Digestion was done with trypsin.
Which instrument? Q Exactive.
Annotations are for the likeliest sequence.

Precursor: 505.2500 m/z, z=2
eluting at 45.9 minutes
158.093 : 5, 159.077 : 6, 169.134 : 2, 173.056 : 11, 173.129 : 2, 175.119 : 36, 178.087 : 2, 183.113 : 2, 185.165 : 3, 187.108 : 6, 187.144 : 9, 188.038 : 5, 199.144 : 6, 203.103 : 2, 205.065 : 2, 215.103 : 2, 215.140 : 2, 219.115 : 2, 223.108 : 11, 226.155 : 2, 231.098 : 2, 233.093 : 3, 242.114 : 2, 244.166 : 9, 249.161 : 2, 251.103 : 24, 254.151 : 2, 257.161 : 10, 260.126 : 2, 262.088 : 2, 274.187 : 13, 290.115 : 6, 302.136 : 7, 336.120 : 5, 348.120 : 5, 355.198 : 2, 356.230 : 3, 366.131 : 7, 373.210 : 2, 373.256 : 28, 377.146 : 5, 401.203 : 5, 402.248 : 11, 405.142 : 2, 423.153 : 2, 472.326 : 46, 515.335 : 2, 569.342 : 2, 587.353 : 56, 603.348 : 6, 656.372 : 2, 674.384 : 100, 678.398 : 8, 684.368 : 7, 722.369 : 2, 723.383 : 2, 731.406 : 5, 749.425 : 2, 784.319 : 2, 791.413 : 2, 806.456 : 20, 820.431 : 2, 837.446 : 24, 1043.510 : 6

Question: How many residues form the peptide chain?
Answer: It has 9 residues.

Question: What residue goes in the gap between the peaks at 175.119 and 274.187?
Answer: They sit 99.068 apart, and that matches valine (V) (residue mass 99.068).

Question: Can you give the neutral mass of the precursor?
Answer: (m/z − 1.00728) × 2 = 1008.485 Da.

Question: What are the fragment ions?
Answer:
y1-NH3: 158.093
b2: 173.056
y1: 175.119
DV-CO internal: 187.108
VV internal: 199.144
DV internal: 215.103
YS-CO internal: 223.108
YS-H2O internal: 233.093
YS internal: 251.103
y2-NH3: 257.161
y2: 274.187
SDV internal: 302.136
b3: 336.120
DYS-H2O internal: 348.120
y3-NH3: 356.230
DYS internal: 366.131
y3: 373.256
SDVV internal: 401.203
b4-H2O: 405.142
b4: 423.153
y4: 472.326
y5-H2O: 569.342
y5: 587.353
y6-H2O: 656.372
y6: 674.384
y7: 837.446

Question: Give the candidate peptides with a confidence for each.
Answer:
* GDYSDVVVR - 99%
Another precursor seems to contribute: TGTIVTEEDAHTIK (3+, m/z 505.59): b2 159.077, b3 260.126, b4 373.210, y6 684.368, y9 1043.510